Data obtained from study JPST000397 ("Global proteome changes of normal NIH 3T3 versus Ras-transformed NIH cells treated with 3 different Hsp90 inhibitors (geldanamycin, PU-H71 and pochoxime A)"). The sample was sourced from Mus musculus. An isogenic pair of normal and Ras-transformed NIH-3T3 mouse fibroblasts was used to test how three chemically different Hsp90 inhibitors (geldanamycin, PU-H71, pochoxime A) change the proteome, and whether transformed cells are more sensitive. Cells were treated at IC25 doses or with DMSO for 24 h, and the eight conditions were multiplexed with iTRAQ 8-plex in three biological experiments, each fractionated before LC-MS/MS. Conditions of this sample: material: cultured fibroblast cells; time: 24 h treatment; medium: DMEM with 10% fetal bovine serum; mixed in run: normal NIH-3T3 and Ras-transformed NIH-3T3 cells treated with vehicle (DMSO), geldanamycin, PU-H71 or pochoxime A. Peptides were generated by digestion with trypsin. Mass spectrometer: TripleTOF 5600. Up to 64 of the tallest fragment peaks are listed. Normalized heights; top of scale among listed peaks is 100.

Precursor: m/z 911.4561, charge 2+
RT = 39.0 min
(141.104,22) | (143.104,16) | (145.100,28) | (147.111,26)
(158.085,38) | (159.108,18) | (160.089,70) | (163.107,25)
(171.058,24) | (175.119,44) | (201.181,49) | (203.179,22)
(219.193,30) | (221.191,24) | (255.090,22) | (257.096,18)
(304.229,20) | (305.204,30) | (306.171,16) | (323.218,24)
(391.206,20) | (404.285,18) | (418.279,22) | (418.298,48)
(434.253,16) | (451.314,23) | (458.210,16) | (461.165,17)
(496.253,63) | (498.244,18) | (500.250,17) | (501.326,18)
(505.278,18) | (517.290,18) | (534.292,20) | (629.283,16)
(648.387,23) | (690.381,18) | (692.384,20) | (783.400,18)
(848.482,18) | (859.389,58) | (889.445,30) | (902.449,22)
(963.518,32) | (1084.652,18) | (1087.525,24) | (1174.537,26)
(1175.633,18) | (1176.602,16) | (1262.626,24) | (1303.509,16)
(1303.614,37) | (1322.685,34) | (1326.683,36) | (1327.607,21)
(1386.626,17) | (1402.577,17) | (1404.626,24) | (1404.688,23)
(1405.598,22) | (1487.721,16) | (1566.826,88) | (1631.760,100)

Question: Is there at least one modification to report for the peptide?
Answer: Yes. To be listed: an iTRAQ 8-plex tag on the N-terminus.

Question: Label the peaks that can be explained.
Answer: 175.12 y1 +R, 496.25 y4 +YAS, 859.39 y7 +FTD, 1087.53 y9 +LD, 1174.54 y10 +S, 1404.63 y12 +TE, 418.30 b1 +[iTRAQ8plex]-L, 648.39 b3 +TE, 963.52 b6 +SLD, 1326.68 b9 +FTD, 1386.63 y12-H2O, 501.33 b2-H2O, 902.45 precursor-H2O^2

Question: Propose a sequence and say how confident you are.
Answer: [iTRAQ8plex]-LTESLDFTDYASR
ID confidence: 99%
Other possibilities: nothing close

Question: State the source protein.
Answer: Serine/threonine-protein kinase mTOR (Mtor, Q9JLN9), residues 1142 to 1154.

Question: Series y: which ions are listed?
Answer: y1, y4, y7, y9, y10 and y12.

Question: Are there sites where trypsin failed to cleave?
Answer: Missed cleavages: none.